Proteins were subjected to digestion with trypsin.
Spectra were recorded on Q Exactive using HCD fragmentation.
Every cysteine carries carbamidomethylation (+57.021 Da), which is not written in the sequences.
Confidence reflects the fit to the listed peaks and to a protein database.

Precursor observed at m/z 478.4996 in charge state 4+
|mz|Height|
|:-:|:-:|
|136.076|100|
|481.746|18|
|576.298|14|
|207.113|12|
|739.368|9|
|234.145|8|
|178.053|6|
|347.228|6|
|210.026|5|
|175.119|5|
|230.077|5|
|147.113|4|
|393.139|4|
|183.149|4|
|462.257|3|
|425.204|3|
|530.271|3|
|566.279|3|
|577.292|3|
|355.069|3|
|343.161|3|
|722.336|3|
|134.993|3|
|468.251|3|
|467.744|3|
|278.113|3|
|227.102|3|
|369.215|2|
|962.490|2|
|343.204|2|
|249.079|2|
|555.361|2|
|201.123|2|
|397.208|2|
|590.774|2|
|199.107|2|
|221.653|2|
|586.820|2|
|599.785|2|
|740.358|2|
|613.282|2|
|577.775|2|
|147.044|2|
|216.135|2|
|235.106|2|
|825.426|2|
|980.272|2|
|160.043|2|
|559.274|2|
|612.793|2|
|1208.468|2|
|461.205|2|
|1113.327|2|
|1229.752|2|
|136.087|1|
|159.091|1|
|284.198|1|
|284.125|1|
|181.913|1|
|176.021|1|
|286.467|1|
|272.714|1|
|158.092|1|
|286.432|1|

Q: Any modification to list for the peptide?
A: No, none.

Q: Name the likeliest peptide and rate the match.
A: HKYHPEGLPLYNDLSK
Estimated confidence: 99%
Next best: none close

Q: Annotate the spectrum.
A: 136.076 Y immonium, 481.746 b8++, 576.298 y5+, 739.368 y6+, 234.145 y2+, 347.228 y3+, 230.077 ND internal, 147.113 y1+, 393.139 YND internal, 462.257 y4+, 425.204 b7++, 530.271 b9++, 566.279 b4+, 343.161 NDL internal, 722.336 y6-NH3+, 278.113 YN internal, 227.102 PE internal, 962.490 b8+, 201.123 LS internal, 397.208 PEGL internal, 199.107 PE-CO internal, 586.820 b10++, 216.135 y2-H2O+, 559.274 y5-NH3+, 284.125 PEG internal

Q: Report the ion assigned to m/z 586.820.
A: m/z 586.820 is b10++: the first 10 residues (HKYHPEGLPL), charge 2+.

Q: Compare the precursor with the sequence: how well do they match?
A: The m/z should be 478.4994 in theory, so the error is +0.3 ppm.

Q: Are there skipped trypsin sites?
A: Uncut after K2; total 1.